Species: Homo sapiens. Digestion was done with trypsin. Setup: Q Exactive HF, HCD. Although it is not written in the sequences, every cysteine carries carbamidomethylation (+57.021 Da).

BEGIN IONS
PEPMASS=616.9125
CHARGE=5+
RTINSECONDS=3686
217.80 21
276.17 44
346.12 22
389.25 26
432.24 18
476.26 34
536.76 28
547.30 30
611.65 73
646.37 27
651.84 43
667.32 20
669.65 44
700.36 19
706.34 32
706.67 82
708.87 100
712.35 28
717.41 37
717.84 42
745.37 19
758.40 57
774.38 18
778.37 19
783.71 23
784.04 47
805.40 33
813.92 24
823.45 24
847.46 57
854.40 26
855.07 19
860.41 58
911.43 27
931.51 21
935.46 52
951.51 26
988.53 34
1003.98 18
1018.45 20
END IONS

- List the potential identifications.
  FKLITEDVQGKNCLTNFHGMDLTRDK
Confidence: 99%

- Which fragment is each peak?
  y8	935.46
y9^2	536.76
y11^2	667.32
y12^2	717.84
y13^2	774.38
y14^2	854.40
y15^2	911.43
y17^2	1003.98
y17^3	669.65
y18^3	712.35
y19^3	745.37
y20^3	783.71
y22^3	860.41
b2	276.17
b3	389.25
b7	847.46
b13-18^2	758.40
internal TED	346.12

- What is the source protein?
  Small ribosomal subunit protein eS1 (RPS3A, P61247), residues 84 to 109.

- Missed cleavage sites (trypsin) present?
  Uncut after K2, K11 and R24; total 3.

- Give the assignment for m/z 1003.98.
  The identity of the m/z 1003.98 peak is y17^2: the last 17 residues (GKNCLTNFHGMDLTRDK), charge 2+.